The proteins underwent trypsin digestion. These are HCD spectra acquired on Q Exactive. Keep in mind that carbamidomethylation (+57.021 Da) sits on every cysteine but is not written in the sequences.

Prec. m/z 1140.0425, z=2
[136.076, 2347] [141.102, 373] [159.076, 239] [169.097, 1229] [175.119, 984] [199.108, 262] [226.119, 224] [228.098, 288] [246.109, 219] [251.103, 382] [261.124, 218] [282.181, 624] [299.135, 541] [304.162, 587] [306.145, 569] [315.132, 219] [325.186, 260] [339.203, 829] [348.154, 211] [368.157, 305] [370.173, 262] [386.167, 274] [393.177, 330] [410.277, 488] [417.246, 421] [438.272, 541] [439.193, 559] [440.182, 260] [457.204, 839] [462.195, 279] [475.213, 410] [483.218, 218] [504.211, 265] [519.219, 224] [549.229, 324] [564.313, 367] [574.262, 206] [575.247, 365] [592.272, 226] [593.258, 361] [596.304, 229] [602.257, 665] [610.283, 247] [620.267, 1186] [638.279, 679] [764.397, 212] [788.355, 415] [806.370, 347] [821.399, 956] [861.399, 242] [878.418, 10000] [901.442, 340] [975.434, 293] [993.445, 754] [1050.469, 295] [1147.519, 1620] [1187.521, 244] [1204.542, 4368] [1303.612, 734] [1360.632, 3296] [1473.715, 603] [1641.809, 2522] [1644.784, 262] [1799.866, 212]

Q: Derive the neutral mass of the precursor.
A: First m/z − 1.00728, then × 2: 2278.070 Da.

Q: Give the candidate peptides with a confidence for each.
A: AAYSSGTPAIGVGPGN(deam)GPCFIER - 0.99

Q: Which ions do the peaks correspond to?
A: y1 175.12, y2 304.16, y3 417.25, y4 564.31, y6 821.40, y7 878.42, y8 993.45, y9 1050.47, y10 1147.52, y11 1204.54, y12 1303.61, y13 1360.63, y14 1473.72, y16 1641.81, y18 1799.87, b3 306.15, b4 393.18, b7 638.28, b9 806.37, y7-NH3 861.40, y8-H2O 975.43, y11-NH3 1187.52, b5-H2O 462.20, b6-H2O 519.22, b7-H2O 620.27, b9-H2O 788.36, b10-H2O 901.44, a7 610.28, internal PA-CO 141.10, internal GT 159.08, internal PA 169.10, internal TP 199.11, internal SGT-H2O 228.10, internal SGT 246.11, internal YS 251.10, internal PAI 282.18, internal PAIG 339.20, internal PAIGV 438.27, immonium Y 136.08

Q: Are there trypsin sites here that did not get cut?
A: None were missed.

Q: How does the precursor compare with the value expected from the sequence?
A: From the calculated m/z, 1140.0417, an error of +0.7 ppm follows.

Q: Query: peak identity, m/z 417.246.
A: m/z 417.246, ion y3, the last 3 residues (IER), charge 1+.

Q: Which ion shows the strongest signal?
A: m/z 878.418 is assigned as y7, that is, the last 7 residues (GPCFIER), charge 1+.